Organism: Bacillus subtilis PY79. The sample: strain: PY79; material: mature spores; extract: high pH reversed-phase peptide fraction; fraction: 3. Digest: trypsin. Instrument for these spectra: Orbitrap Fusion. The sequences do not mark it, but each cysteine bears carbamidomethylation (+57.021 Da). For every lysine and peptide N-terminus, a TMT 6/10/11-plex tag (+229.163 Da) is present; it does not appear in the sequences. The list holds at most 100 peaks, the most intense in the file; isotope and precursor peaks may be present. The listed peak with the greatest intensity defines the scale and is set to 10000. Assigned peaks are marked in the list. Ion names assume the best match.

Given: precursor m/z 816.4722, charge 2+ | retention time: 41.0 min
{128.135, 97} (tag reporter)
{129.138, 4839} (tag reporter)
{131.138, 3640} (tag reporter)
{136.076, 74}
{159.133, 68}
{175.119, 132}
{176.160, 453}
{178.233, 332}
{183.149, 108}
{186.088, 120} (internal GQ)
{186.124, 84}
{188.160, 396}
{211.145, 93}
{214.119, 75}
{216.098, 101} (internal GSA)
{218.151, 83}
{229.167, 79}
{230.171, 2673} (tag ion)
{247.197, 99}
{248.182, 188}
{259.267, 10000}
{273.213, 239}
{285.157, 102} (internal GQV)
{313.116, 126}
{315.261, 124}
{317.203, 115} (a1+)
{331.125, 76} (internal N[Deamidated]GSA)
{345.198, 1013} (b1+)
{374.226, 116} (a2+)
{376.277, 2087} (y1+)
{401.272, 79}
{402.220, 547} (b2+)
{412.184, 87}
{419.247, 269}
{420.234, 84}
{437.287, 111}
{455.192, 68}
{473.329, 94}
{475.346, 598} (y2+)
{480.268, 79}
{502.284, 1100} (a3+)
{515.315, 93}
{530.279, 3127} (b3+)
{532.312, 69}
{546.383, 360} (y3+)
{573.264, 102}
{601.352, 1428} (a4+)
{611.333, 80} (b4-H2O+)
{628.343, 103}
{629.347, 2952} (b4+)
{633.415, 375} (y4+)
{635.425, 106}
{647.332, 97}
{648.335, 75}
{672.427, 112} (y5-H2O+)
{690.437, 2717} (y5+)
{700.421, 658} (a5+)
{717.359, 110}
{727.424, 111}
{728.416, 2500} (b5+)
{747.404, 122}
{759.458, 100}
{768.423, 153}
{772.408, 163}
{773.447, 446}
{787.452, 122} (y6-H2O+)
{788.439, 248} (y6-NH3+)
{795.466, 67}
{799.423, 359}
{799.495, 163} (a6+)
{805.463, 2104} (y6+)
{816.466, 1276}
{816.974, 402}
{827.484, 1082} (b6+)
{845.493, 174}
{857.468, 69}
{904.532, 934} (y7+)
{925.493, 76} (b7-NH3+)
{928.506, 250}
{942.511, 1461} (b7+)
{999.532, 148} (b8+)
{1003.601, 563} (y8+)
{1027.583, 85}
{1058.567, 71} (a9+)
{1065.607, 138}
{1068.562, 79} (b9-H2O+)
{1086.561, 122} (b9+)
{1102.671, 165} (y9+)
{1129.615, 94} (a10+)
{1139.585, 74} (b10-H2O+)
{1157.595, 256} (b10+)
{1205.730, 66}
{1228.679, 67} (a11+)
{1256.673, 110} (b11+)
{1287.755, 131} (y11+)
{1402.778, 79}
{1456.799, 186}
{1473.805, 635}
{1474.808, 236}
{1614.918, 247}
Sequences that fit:
1. DGQVVVN[Deamidated]GSAVK: very strong
Chemical formula: C65[13C]8H124N16[15N]2O23; Calculated mass: 1630.9296 Da; Mass error: +0.2 ppm; Share of listed intensity explained: 67%; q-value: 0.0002; Source protein: Uncharacterized RNA pseudouridine synthase YlyB (ylyB, Q45480); Location: 39-50